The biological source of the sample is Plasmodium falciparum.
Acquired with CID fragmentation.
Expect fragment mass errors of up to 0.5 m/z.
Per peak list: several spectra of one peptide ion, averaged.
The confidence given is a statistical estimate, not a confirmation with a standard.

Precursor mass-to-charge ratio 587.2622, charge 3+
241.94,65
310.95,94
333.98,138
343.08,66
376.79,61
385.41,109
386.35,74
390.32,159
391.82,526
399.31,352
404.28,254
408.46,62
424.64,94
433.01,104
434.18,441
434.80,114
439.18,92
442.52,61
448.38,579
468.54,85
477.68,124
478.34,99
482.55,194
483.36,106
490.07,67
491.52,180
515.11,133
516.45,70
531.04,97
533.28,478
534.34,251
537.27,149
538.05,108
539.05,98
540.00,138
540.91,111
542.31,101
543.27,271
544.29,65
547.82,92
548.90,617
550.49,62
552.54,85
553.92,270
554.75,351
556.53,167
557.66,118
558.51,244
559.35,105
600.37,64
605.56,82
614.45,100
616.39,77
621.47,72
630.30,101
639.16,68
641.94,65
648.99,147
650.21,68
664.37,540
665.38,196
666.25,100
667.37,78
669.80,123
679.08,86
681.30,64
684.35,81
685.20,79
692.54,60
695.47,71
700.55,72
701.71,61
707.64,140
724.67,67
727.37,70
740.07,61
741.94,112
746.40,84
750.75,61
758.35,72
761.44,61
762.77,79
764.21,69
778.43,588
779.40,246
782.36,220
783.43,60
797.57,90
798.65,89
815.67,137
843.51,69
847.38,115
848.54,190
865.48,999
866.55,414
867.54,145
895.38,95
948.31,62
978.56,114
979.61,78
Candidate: HKS(+79.97)FSDISNMEGSLK (prob. 0.70); or HKSFS(+79.97)DISNMEGSLK (prob. 0.25)
These differ only in where the modification sits.
Assignments (best match): 391.82 = b6++, 399.31 = b7-H3PO4++, 404.28 = y4, 448.38 = b7++, 533.28 = y5, 548.90 = b9++, 554.75 = precursor-H3PO4+++, 614.45 = b10++, 664.37 = y6, 665.38 = y6 isotope, 679.08 = b11++, 684.35 = b6-H3PO4, 741.94 = b13-H2O++, 758.35 = b14-H3PO4++, 761.44 = y7-NH3, 778.43 = y7, 779.40 = y7 isotope, 782.36 = b6, 783.43 = b6 isotope, 865.48 = y8, 866.55 = y8 isotope, 895.38 = b7, 978.56 = y9, 979.61 = y9 isotope